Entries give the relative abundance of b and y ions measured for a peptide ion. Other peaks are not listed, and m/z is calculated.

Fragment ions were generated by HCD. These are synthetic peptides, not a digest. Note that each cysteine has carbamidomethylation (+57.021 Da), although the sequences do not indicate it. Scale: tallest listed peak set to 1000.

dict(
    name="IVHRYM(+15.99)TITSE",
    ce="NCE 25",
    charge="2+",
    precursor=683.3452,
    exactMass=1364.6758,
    data=[(148.060, 130, "y1"), (213.160, 110, "b2"), (235.092, 420, "y2"), (336.140, 510, "y3"), (350.219, 120, "b3"), (449.224, 50, "y4"), (459.237, 360, "b7(2+)"), (506.320, 110, "b4"), (515.779, 730, "b8(2+)"), (550.272, 70, "y5"), (566.303, 1000, "b9(2+)"), (577.269, 820, "y9(2+)"), (609.819, 380, "b10(2+)"), (626.803, 130, "y10(2+)"), (816.419, 160, "b6"), (917.466, 160, "b7"), (1016.472, 170, "y8"), (1030.550, 710, "b8"), (1131.598, 200, "b9"), (1153.531, 170, "y9"), (1218.630, 60, "b10")]
)

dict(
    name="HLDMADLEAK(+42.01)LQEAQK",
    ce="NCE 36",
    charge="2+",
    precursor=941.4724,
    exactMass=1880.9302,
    data=[(147.113, 100, "y1"), (251.150, 1000, "b2"), (346.208, 120, "y3"), (366.177, 390, "b3"), (475.251, 200, "y4"), (497.218, 110, "b4"), (568.255, 80, "b5"), (603.310, 210, "y5"), (683.282, 400, "b6"), (716.394, 250, "y6"), (796.366, 240, "b7"), (886.499, 80, "y7"), (925.408, 290, "b8"), (996.445, 250, "b9"), (1086.579, 80, "y9"), (1166.551, 420, "b10")]
)

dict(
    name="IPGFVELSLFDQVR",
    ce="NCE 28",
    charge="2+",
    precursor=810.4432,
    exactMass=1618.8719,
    data=[(175.119, 50, "y1"), (211.144, 50, "b2"), (268.166, 40, "b3"), (274.187, 10, "y2"), (402.246, 100, "y3"), (415.234, 90, "b4"), (514.302, 100, "b5"), (517.273, 70, "y4"), (643.345, 160, "b6"), (664.341, 140, "y5"), (753.901, 1000, "y13(2+)"), (756.429, 60, "b7"), (777.425, 120, "y6"), (843.461, 30, "b8"), (864.457, 340, "y7"), (956.545, 20, "b9"), (977.541, 230, "y8"), (1106.584, 370, "y9"), (1205.652, 260, "y10"), (1218.641, 30, "b11"), (1352.721, 40, "y11"), (1409.742, 160, "y12"), (1506.795, 40, "y13")]
)

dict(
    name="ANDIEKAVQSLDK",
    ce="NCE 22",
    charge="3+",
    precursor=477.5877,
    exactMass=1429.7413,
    data=[(147.113, 70, "y1"), (231.632, 10, "y4(2+)"), (262.140, 80, "y2"), (295.661, 100, "y5(2+)"), (336.172, 70, "b6(2+)"), (345.195, 120, "y6(2+)"), (371.690, 120, "b7(2+)"), (375.224, 60, "y3"), (380.714, 20, "y7(2+)"), (421.224, 160, "b8(2+)"), (462.256, 550, "y4"), (485.254, 90, "b9(2+)"), (565.824, 40, "y10(2+)"), (590.314, 1000, "y5"), (623.338, 620, "y11(2+)"), (642.825, 10, "b12(2+)"), (671.336, 110, "b6"), (680.359, 310, "y12(2+)"), (689.383, 260, "y6"), (742.373, 490, "b7"), (760.420, 190, "y7"), (841.441, 110, "b8")]
)

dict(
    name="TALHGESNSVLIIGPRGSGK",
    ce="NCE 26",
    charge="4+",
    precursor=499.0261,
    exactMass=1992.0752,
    data=[(147.113, 20, "y1"), (173.092, 30, "b2"), (329.685, 70, "y7(2+)"), (333.210, 30, "y10(3+)"), (366.233, 10, "y11(3+)"), (386.227, 240, "y8(2+)"), (405.691, 30, "b8(2+)"), (423.235, 10, "b4"), (442.769, 290, "y9(2+)"), (449.207, 90, "b9(2+)"), (499.311, 1000, "y10(2+)"), (548.846, 110, "y11(2+)"), (569.976, 10, "y17(3+)"), (592.362, 90, "y12(2+)"), (601.342, 30, "y6"), (607.671, 40, "y18(3+)"), (609.299, 40, "b6"), (631.350, 20, "y19(3+)"), (658.363, 150, "y7"), (696.331, 30, "b7"), (771.447, 180, "y8"), (810.374, 60, "b8"), (884.531, 30, "y9"), (897.406, 160, "b9"), (996.474, 30, "b10")]
)

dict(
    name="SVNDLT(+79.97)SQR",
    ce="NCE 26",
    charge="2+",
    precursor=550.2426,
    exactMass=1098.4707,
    data=[(175.119, 80, "y1"), (187.108, 470, "b2"), (301.151, 90, "b3"), (303.178, 50, "y2"), (390.210, 140, "y3"), (416.178, 110, "b4"), (457.192, 260, "y7(2+)"), (506.727, 30, "y8(2+)"), (529.262, 40, "b5"), (571.224, 160, "y4"), (684.308, 160, "y5"), (799.335, 240, "y6"), (913.378, 1000, "y7")]
)

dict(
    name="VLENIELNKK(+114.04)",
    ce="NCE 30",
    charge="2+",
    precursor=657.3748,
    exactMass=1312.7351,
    data=[(213.160, 730, "b2"), (261.156, 190, "y1"), (342.202, 220, "b3"), (389.251, 300, "y2"), (429.756, 50, "y6(2+)"), (456.245, 250, "b4"), (486.777, 60, "y7(2+)"), (503.294, 410, "y3"), (551.299, 60, "y8(2+)"), (569.329, 140, "b5"), (607.841, 100, "y9(2+)"), (616.378, 480, "y4"), (745.420, 1000, "y5"), (858.504, 450, "y6"), (972.547, 620, "y7"), (1101.590, 630, "y8")]
)

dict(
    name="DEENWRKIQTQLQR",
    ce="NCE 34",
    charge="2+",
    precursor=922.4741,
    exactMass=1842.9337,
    data=[(175.119, 430, "y1"), (245.077, 120, "b2"), (303.178, 60, "y2"), (374.119, 70, "b3"), (416.262, 50, "y3"), (488.162, 70, "b4"), (507.806, 10, "y8(2+)"), (544.320, 50, "y4"), (585.857, 30, "y9(2+)"), (645.368, 90, "y5"), (650.818, 20, "b10(2+)"), (674.242, 20, "b5"), (678.897, 90, "y10(2+)"), (714.847, 30, "b11(2+)"), (735.918, 310, "y11(2+)"), (771.389, 30, "b12(2+)"), (773.426, 150, "y6"), (800.439, 360, "y12(2+)"), (830.343, 70, "b6"), (835.418, 40, "b13(2+)"), (864.961, 1000, "y13(2+)"), (886.510, 160, "y7"), (958.438, 40, "b7"), (1014.605, 190, "y8"), (1071.522, 20, "b8"), (1199.580, 30, "b9")]
)

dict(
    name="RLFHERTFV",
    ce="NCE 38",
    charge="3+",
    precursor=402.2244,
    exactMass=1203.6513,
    data=[(118.086, 250, "y1"), (265.155, 40, "y2"), (270.192, 640, "b2"), (277.664, 160, "b4(2+)"), (342.185, 90, "b5(2+)"), (394.706, 70, "y6(2+)"), (417.261, 1000, "b3"), (420.235, 250, "b6(2+)"), (470.759, 50, "b7(2+)"), (522.303, 230, "y4"), (554.320, 260, "b4"), (651.346, 420, "y5"), (683.362, 140, "b5"), (788.405, 110, "y6")]
)

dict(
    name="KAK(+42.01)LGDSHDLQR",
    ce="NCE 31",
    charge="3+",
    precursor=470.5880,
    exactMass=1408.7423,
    data=[(175.119, 190, "y1"), (200.139, 40, "b2"), (303.178, 100, "y2"), (334.677, 430, "y5(2+)"), (370.245, 90, "b3"), (378.193, 790, "y6(2+)"), (416.262, 440, "y3"), (435.707, 40, "y7(2+)"), (440.238, 40, "b8(2+)"), (464.218, 230, "y8(2+)"), (483.329, 70, "b4"), (497.751, 190, "b9(2+)"), (520.760, 270, "y9(2+)"), (531.289, 1000, "y4"), (540.350, 30, "b5"), (554.293, 40, "b10(2+)"), (605.812, 550, "y10(2+)"), (641.331, 300, "y11(2+)"), (655.377, 340, "b6"), (668.347, 150, "y5"), (742.409, 120, "b7"), (755.379, 190, "y6"), (870.406, 70, "y7"), (927.428, 360, "y8"), (1040.512, 250, "y9")]
)

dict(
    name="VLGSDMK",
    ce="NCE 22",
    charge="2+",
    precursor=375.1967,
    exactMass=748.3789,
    data=[(147.113, 20, "y1"), (213.160, 200, "b2"), (278.153, 150, "y2"), (325.663, 30, "y6(2+)"), (393.180, 10, "y3"), (472.240, 20, "b5"), (480.212, 20, "y4"), (537.234, 1000, "y5"), (650.318, 370, "y6")]
)